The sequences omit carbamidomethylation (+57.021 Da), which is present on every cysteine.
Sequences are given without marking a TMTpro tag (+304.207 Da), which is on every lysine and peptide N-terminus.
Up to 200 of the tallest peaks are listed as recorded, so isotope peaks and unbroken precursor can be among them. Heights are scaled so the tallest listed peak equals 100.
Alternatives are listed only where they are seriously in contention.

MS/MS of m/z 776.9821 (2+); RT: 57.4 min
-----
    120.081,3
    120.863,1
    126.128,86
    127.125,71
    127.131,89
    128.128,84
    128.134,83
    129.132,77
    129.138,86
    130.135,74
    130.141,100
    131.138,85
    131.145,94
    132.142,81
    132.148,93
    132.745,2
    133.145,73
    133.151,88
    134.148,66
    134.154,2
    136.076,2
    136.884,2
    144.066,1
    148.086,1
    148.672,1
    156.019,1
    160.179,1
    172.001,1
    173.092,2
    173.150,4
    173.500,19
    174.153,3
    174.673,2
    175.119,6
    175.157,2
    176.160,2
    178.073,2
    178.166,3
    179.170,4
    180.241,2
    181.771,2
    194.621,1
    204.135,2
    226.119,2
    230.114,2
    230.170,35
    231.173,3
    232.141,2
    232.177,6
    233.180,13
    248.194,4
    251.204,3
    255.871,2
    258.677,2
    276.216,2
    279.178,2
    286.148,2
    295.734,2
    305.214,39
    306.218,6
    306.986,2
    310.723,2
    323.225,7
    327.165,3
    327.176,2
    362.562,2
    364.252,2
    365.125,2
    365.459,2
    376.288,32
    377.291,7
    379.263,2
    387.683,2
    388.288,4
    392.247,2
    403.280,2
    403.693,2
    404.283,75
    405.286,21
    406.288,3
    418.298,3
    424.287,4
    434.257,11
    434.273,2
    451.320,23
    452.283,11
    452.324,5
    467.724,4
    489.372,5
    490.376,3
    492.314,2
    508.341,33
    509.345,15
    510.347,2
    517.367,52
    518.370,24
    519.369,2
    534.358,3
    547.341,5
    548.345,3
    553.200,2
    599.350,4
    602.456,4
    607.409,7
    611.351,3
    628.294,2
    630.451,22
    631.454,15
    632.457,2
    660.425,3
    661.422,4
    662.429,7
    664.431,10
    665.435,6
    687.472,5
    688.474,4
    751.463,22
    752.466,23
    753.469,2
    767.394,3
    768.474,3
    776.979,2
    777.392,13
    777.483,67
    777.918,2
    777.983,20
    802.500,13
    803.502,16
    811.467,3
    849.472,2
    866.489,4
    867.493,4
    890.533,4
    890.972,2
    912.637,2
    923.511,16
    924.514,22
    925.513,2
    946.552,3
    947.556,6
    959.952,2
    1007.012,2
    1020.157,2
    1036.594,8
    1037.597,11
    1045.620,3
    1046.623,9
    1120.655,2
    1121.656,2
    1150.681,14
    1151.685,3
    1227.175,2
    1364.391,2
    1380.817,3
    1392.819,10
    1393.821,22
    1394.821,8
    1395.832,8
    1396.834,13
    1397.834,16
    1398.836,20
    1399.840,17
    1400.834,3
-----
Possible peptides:
- VLIGDSGVGK: 0.99
PTMs: only the fixed ones | Molecular formula: C57[13C]14H123N13[15N]4O20 | Theoretical neutral mass: 1551.9481 Da | Error: +1.0 ppm | Cleavages seen: 9 of 9 | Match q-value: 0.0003 | Precursor neutral mass: 1551.950 Da | Order taken from the database: none
Ions assigned:
mz,ion
451.320,y1+
508.341,y2+
607.409,y3+
664.431,y4+
751.463,y5+
866.489,y6+
923.511,y7+
1036.594,y8+
404.283,b1+
517.367,b2+
630.451,b3+
687.472,b4+
802.500,b5+
946.552,b7+
1045.620,b8+
376.288,a1+
489.372,a2+
602.456,a3+
768.474,precursor-NH3++
776.979,precursor++
305.214,intact tag
126.128,reporter ion
127.125,reporter ion
127.131,reporter ion
128.128,reporter ion
128.134,reporter ion
129.132,reporter ion
129.138,reporter ion
130.135,reporter ion
130.141,reporter ion
131.138,reporter ion
131.145,reporter ion
132.142,reporter ion
132.148,reporter ion
133.145,reporter ion
133.151,reporter ion
134.148,reporter ion
134.154,reporter ion
306.218,intact tag isotope
377.291,a1+ isotope
405.286,b1+ isotope
406.288,b1+ 2nd isotope
452.324,y1+ isotope
490.376,a2+ isotope
509.345,y2+ isotope
510.347,y2+ 2nd isotope
518.370,b2+ isotope
519.369,b2+ 2nd isotope
631.454,b3+ isotope
632.457,b3+ 2nd isotope
665.435,y4+ isotope
688.474,b4+ isotope
867.493,y6+ isotope

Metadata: Sampled organism(s): Rattus norvegicus. Experimental condition: material: whole brain. Proteins were subjected to digestion with trypsin. Instrument = Orbitrap Fusion; fragmentation = HCD.